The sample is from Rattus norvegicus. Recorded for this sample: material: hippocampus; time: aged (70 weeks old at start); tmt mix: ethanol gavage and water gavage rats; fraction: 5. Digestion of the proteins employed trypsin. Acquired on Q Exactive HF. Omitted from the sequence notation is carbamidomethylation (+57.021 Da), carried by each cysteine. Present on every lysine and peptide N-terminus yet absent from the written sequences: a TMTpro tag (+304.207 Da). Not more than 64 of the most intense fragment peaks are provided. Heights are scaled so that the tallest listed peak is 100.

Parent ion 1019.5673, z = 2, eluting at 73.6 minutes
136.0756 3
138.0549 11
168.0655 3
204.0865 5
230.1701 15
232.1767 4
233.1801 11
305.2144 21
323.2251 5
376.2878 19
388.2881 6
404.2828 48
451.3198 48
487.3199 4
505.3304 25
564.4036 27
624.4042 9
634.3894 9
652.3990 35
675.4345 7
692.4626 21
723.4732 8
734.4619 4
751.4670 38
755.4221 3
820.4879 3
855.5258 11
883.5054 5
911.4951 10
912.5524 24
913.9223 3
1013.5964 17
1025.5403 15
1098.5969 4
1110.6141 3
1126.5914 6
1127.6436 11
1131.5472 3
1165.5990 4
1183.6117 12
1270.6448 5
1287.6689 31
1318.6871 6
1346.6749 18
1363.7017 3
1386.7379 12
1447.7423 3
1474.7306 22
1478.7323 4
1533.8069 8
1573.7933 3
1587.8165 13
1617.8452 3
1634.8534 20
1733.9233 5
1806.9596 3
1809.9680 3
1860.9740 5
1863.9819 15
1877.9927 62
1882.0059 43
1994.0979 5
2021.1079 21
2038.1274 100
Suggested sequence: VTFVCNTGYQLK, very high
PTMs: only the fixed ones
Elemental formula: C80[13C]14H150N18[15N]4O25S
Monoisotopic mass: 2037.1214 Da
Precursor error: -0.7 ppm
Explained intensity: 73%
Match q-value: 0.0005
Assignments: 136.0756 Y immonium, 305.2144 intact tag, 376.2878 a1, 404.2828 b1, 451.3198 y1, 487.3199 b2-H2O, 505.3304 b2, 564.4036 y2, 624.4042 a3, 634.3894 b3-H2O, 652.3990 b3, 675.4345 y3-NH3, 692.4626 y3, 723.4732 a4, 751.4670 b4, 855.5258 y4, 883.5054 a5, 911.4951 b5, 912.5524 y5, 1013.5964 y6, 1025.5403 b6, 1098.5969 a7, 1110.6141 y7-NH3, 1126.5914 b7, 1127.6436 y7, 1165.5990 b8-H2O, 1183.6117 b8, 1270.6448 y8-NH3, 1287.6689 y8, 1318.6871 a9, 1346.6749 b9, 1386.7379 y9, 1474.7306 b10, 1533.8069 y10, 1587.8165 b11, 1634.8534 y11, 2038.1274 precursor